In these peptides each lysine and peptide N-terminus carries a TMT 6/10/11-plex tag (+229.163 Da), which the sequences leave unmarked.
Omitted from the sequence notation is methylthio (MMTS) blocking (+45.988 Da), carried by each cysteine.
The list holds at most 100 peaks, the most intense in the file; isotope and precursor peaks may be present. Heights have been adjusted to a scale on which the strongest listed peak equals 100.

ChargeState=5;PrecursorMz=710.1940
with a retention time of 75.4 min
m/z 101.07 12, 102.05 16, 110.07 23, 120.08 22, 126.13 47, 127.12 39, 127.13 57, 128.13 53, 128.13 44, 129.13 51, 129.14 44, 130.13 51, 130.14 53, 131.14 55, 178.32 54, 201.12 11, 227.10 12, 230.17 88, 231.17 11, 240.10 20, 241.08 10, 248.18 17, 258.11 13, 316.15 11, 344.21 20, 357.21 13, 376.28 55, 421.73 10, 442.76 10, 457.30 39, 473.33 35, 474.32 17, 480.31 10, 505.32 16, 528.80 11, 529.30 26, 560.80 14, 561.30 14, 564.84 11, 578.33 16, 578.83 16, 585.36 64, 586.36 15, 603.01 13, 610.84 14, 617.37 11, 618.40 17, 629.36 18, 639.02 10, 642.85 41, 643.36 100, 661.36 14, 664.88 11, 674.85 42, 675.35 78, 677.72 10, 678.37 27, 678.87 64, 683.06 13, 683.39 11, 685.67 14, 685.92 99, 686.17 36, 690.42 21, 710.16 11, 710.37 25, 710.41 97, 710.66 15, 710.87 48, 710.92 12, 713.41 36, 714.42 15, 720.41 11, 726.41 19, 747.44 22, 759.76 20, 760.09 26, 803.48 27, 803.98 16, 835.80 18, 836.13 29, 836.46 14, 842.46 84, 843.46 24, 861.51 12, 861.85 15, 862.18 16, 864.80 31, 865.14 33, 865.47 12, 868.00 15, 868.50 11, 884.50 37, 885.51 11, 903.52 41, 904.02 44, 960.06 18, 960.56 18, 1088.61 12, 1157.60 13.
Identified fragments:
y1 +K: 376.28
y2 +E: 505.32
y3 +L: 618.40
y4 +E: 747.44
y5 +H: 884.50
y5++: 442.76
y10++: 803.48
y11++ +E: 868.00
y12++ +A: 903.52
y13++ +I: 960.06
y14+++ +Q: 683.06
y15++ +E: 1088.61
y16+++ +T: 759.76
y18+++ +DL: 835.80
y19+++ +S: 864.80
b1 +N: 344.21
b2 +L: 457.30
b3 +Q: 585.36
b4 +Q: 713.41
b5 +E: 842.46
b8 +ISD: 1157.60
internal AEG-H2O: 240.10
internal AEG: 258.11
internal ISD: 316.15
immonium Q: 101.07
immonium E: 102.05
immonium H: 110.07
whole tag: 230.17
tag reporter: 126.13
tag reporter: 127.12
tag reporter: 127.13
tag reporter: 128.13
tag reporter: 128.13
tag reporter: 129.13
tag reporter: 129.14
tag reporter: 130.13
tag reporter: 130.14
tag reporter: 131.14
whole tag isotope: 231.17
b3 isotope: 586.36
y14+++ isotope: 683.39
b4 isotope: 714.42
y16+++ isotope: 760.09
y10++ isotope: 803.98
y18+++ isotope: 836.13
y18+++ 2nd isotope: 836.46
b5 isotope: 843.46
y19+++ isotope: 865.14
y19+++ 2nd isotope: 865.47
y11++ isotope: 868.50
y5 isotope: 885.51
y12++ isotope: 904.02
y13++ isotope: 960.56
Call: NLQQEISDLTEQIAEGGKHIHELEK - 0.99
Chemical formula: C146[13C]12H259N38[15N]3O50
Theoretical neutral mass: 3545.9298 Da
Mass error: +1.1 ppm
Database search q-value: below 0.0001
Measured neutral mass: 3545.934 Da

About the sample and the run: In terms of species, the sample is from Mus musculus. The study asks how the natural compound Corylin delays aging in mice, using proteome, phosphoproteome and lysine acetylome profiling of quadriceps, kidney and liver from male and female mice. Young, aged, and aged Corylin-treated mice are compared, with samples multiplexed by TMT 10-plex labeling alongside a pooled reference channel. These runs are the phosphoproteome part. Conditions of this sample: strain: C57BL/6J; material: quadriceps muscle; extract: TiO2 phosphopeptide enrichment (acetyl-lysine flow-through); sex: female; mixed groups: young, aged, aged + Corylin, pooled reference. Cleaved with trypsin. Instrument: Orbitrap Fusion Lumos.